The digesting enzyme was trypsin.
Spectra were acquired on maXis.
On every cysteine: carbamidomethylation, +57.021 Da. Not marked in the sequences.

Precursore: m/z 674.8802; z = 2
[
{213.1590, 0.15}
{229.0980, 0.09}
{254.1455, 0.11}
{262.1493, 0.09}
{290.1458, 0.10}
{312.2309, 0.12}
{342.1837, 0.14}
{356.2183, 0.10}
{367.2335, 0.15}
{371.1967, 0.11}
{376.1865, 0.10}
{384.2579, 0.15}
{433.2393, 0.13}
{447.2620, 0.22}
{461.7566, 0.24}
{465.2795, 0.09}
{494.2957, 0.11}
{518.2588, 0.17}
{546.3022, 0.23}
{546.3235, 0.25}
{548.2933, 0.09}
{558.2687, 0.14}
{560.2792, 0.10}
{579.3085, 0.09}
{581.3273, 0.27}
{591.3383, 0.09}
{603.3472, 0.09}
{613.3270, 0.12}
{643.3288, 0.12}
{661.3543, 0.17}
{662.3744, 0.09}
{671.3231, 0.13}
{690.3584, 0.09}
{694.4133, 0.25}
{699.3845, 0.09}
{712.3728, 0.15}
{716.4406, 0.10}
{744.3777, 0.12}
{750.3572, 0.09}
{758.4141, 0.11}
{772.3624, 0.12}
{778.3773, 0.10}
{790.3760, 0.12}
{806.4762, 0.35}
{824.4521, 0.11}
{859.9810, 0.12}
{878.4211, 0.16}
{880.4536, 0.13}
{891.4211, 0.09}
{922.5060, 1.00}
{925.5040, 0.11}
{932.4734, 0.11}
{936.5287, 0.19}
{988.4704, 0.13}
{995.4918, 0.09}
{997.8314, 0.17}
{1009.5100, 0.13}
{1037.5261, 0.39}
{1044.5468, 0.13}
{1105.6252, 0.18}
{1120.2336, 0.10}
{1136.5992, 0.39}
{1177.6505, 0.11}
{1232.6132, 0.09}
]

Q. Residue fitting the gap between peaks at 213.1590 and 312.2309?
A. The residue mass of valine (V) is 99.0684, which matches the gap of 99.0719.

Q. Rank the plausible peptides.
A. LVVDPMLSFVTK - very high, 99%

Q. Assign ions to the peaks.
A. {"494.2957": "y4+", "581.3273": "y5+", "694.4133": "y6+", "922.5060": "y8+", "461.7566": "y8++", "1037.5261": "y9+", "1136.5992": "y10+", "213.1590": "b2+", "312.2309": "b3+", "342.1837": "int PML", "447.2620": "int LSFV"}

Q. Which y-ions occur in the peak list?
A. y4, y5, y6, y8, y9 and y10.